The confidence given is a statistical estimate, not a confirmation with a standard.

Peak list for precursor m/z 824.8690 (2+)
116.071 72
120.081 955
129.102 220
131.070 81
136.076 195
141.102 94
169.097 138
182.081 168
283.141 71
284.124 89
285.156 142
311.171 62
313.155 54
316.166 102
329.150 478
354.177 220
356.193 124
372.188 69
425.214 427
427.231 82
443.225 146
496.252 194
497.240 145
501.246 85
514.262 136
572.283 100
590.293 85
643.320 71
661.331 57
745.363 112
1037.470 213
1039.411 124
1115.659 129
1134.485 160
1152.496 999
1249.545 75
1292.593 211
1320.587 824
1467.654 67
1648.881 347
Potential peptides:
- ISWRSDYEDPAFY	firm
Chemical formula: C77H101N17O24; Calculated mass: 1647.7205 Da; Error: +1.8 ppm; From protein: Interleukin-21 receptor (IL21R, Q9HBE5); Residues: 136-148; Organism: Homo sapiens; Observed mass: 1647.723 Da; Order not fixed by the main ion series: I1-D6, Y7-E8
Assigned peaks:
F immonium 120.081
Y immonium 136.076
int(PA-28) 141.102
int(PA) 169.097
y1 182.081
int(DPA) 284.124
int(PAF) 316.166
y2 329.150
y4 497.240
b6 745.363
b8 1037.470
b9-18 1134.485
b9 1152.496
b10 1249.545
a11 1292.593
b11 1320.587
b12 1467.654

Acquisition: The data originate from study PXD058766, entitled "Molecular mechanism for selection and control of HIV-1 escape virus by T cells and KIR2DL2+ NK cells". The study's record names Homo sapiens and Human immunodeficiency virus 1. Protease treatment was omitted before the peptides were measured. These spectra were measured on Q Exactive HF.